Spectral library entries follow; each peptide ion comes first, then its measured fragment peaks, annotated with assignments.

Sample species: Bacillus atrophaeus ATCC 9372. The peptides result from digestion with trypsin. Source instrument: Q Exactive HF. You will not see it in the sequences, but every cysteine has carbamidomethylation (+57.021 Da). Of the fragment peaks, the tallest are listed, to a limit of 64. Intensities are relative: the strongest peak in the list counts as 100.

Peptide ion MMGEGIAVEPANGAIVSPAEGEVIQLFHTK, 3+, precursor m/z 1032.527
1468.774,100 y13
1555.807,77 y14
1207.639,66
1654.870,45 y15
1089.576,38 y21++
258.108,38 int. AEG
1171.640,30 y10
629.281,24
1354.674,23 y12-NH3
734.889,23 y13++
1328.599,22 b14
789.366,19 b8
357.175,19 int. GEGI
1767.970,18 y16
886.516,18 y7
385.219,17 y3
645.372,16 y5
619.255,16 b6
782.413,16
778.411,15 y14++
1510.772,15
532.286,15 y4
591.258,14 a6
918.404,14 b9
524.288,14
982.537,14
522.227,13
1239.657,13
752.391,13
1882.912,13
469.254,13
507.253,13
1768.935,12
710.371,12
1300.692,12 y11
787.372,12
882.457,12
1290.664,12
235.093,11 a2
773.425,11 y6
411.198,11 int. PANGA
283.140,11 int. PAN
985.565,11 y8
942.445,11
686.336,11
881.472,10
653.362,10
756.428,10
1811.842,10
1538.780,10 y14-NH3
623.346,10
1154.098,10 y22++
1041.517,10
1511.745,10
1371.714,10 y12
244.093,10 int. GEG
329.181,10
451.193,10
573.252,10
1204.118,9
263.088,9 b2
606.319,9
1098.051,9
1364.634,9
Posterior probability: 0.99

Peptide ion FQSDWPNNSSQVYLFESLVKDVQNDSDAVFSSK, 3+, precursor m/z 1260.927
1559.237,100 y28++
276.134,50 b2
636.277,35 a5
468.245,33 y4
478.192,30 b4
664.271,28 b5
1550.726,26 y28-NH3++
638.353,25 y6
1411.631,24 y13
840.411,21 y8
389.145,19 int. SDW
1539.725,19 y14
1040.165,16
1197.548,16 y11
1753.800,15
259.107,15 b2-NH3
1296.611,14 y12
1069.476,13 y10
321.177,12 y3
1196.094,11 y21++
1396.695,11 y25++
1652.269,10 y29++
646.259,10 b5-H2O
1510.711,10 y27++
619.251,10
1102.191,10
1550.230,10 y28-H2O++
1354.179,10
363.166,10 b3
1638.792,10 y15
1353.169,10 y24++
2115.037,9 y19
417.191,9
727.337,9
460.183,9 b4-H2O
331.124,9 int. QSD
1114.559,9 y20++
1838.927,9 y17
567.312,9 y5
1453.690,9 y26++
647.253,8 b5-NH3
1058.008,8 y19++
536.213,8
1039.841,8
1198.533,8
770.367,7 y14++
2391.136,7 y21
1180.522,7 y11-NH3
1967.969,7 y18
1245.623,7 y22++
955.435,7 y9
2481.109,6
628.267,6 int. PNNSSQ
618.265,6
2278.114,6
620.269,6
500.177,6
2229.081,6
461.167,6 b4-NH3
326.145,6 int. PNN
919.952,6 y17++
1616.859,6
472.181,6
890.400,6
Posterior probability: 0.99